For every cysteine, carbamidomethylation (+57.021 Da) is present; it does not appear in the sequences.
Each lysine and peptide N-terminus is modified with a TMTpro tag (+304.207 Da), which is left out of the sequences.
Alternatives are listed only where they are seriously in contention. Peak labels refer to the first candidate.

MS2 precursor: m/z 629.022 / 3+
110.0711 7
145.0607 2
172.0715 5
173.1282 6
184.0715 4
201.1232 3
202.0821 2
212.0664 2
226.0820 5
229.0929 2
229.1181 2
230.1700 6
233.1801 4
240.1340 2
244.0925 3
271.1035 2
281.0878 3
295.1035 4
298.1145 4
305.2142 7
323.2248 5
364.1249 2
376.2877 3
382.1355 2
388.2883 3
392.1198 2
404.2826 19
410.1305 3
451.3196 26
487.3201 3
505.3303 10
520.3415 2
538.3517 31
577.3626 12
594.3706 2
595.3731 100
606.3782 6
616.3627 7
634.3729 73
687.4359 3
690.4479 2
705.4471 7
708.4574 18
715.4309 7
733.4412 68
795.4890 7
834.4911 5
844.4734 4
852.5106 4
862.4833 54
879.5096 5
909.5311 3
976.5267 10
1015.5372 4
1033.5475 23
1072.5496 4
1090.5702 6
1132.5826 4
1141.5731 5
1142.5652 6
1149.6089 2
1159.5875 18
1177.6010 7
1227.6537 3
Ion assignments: 451.3196 = y_1 +K; 538.3517 = y_2 +S; 595.3731 = y_3 +G; 708.4574 = y_4 +L; 795.4890 = y_5 +S; 852.5106 = y_6 +G; 909.5311 = y_7 +G; 404.2826 = b_1 +V; 505.3303 = b_2 +T; 634.3729 = b_3 +E; 733.4412 = b_4 +V; 862.4833 = b_5 +E; 976.5267 = b_6 +N; 1033.5475 = b_7 +G; 1090.5702 = b_8 +G; 1177.6010 = b_9 +S; 520.3415 = y_2-18; 577.3626 = y_3-18; 690.4479 = y_4-18; 487.3201 = b_2-18; 616.3627 = b_3-18; 715.4309 = b_4-18; 844.4734 = b_5-18; 1015.5372 = b_7-18; 1072.5496 = b_8-18; 1159.5875 = b_9-18; 376.2877 = a_1; 606.3782 = a_3; 705.4471 = a_4; 834.4911 = a_5; 1149.6089 = a_9; 145.0607 = int(GS); 172.0715 = int(NG); 173.1282 = int(SL-28); 184.0715 = int(GGS-18); 201.1232 = int(SL); 202.0821 = int(GGS); 226.0820 = int(EN-18); 229.0929 = int(NGG); 229.1181 = int(EV); 244.0925 = int(EN); 305.2142 = intact tag
Peptide: VTEVENGGSLGSK (99%)
Formula: C68[13C]14H139N17[15N]4O28
Calculated monoisotopic mass: 1884.0450 Da
Share of listed intensity explained: 88%
Backbone bonds with an ion: 12 of 12
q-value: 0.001
Cleavage: one end was not made by the enzyme
Residues whose order the peaks leave open: none

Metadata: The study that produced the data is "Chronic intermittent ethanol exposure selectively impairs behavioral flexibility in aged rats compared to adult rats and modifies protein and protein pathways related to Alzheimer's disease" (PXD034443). The sample was taken from Rattus norvegicus. enzyme=trypsin. Which instrument? Q Exactive HF.